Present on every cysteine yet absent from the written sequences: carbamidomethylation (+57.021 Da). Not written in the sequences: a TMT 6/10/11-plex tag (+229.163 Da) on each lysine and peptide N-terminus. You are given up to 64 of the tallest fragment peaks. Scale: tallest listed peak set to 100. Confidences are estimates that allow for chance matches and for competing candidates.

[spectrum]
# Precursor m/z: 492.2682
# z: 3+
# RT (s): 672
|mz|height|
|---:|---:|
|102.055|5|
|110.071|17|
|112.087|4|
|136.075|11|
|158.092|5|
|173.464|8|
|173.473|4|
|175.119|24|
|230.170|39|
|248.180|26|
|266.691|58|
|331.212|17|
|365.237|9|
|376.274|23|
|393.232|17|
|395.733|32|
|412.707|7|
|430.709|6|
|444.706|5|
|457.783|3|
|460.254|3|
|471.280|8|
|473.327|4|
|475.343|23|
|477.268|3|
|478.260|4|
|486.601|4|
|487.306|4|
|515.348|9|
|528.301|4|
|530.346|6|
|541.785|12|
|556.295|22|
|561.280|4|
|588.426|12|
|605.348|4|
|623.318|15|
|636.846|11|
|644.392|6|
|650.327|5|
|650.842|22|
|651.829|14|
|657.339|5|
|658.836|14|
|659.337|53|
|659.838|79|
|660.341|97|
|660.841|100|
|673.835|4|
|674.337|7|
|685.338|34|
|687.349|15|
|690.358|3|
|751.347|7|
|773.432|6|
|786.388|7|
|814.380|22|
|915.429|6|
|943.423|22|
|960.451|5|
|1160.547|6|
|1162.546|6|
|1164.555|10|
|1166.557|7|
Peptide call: YYEEEKR (firm)
Chemical formula: C61[13C]8H105N13[15N]2O20
Theoretical neutral mass: 1473.7869 Da
Error: -2.8 ppm
Matched intensity: 39%
Backbone bonds with an ion: 6 of 6
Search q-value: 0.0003
Protein's organism: Chaetomium thermophilum
Precursor neutral mass: 1473.783 Da
Matched peaks: 175.119 is y1, 266.691 is y2 2+, 331.212 is y3 2+, 395.733 is y4 2+, 460.254 is y5 2+, 541.785 is y6 2+, 393.232 is b1, 556.295 is b2, 685.338 is b3, 814.380 is b4, 943.423 is b5, 650.842 is b6 2+, 158.092 is y1-NH3, 515.348 is y2-NH3, 644.392 is y3-NH3, 773.432 is y4-NH3, 365.237 is a1, 528.301 is a2, 657.339 is a3, 786.388 is a4, 915.429 is a5, 102.055 is Imm-E, 112.087 is Imm-R-NH3, 136.075 is Imm-Y, 230.170 is cleaved tag

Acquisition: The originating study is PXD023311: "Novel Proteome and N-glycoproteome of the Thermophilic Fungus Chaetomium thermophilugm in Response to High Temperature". The sample was taken from Thermochaetoides thermophila. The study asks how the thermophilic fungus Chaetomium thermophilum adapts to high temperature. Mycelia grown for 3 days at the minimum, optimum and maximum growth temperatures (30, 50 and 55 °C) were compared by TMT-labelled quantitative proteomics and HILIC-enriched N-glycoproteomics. Sample conditions: strain: CGMCC 3.17990; material: mycelium; medium: CCM medium; time: 3 days growth; temperature: 30, 50 and 55 °C mixed in one TMT set; fraction: 6. Digest: trypsin. Fragmentation by HCD; spectra measured on Q Exactive Plus.